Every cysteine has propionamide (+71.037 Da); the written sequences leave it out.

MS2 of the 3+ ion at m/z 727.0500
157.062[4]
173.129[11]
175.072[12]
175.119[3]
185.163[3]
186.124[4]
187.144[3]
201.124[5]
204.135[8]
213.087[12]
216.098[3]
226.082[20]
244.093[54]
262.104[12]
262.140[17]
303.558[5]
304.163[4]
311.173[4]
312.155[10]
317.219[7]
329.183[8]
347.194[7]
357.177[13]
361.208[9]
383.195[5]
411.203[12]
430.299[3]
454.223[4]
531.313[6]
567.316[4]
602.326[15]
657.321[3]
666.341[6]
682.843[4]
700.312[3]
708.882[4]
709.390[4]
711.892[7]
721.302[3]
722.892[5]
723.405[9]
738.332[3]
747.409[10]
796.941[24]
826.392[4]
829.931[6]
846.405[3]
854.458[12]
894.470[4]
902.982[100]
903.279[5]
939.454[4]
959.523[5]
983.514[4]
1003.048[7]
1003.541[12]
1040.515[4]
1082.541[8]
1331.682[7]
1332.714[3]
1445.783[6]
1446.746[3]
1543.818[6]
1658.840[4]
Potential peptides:
- SSSLPDVAALRPYYQGLVDK (prob. 0.99)
Modifications: none
Precursor error: -1.8 ppm
Explained intensity: 60%
Backbone bonds with an ion: 11 of 19
Protein: Inositol oxygenase (MIOX, A7MBE4)
Taxon: Bos taurus
Measured neutral mass: 2178.128 Da
Residues whose order the peaks leave open: A9-R11, P12-Q15, G16-L17, D19-K20
Ion assignments:
157.062 b2-H2O
173.129 internal SL-CO
175.072 b2
201.124 internal SL
213.087 internal PD
244.093 b3-H2O
262.104 b3
262.140 y2
312.155 internal PDV
357.177 b4-H2O
361.208 y3
383.195 internal PDVA
531.313 y5
567.316 internal PDVAAL
711.892 y12++
747.409 y13++
796.941 y14++
854.458 y15++
894.470 y16-NH3++
902.982 y16++
1003.048 y18++
1082.541 y9

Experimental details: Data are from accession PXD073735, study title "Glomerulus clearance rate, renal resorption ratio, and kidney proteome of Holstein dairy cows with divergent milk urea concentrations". Sample species: Bos taurus. Sample conditions: strain: German Holstein; material: kidney cortex and medulla; medium: total mixed ration, 15% crude protein. The proteins underwent trypsin digestion. The instrument was Q Exactive HF.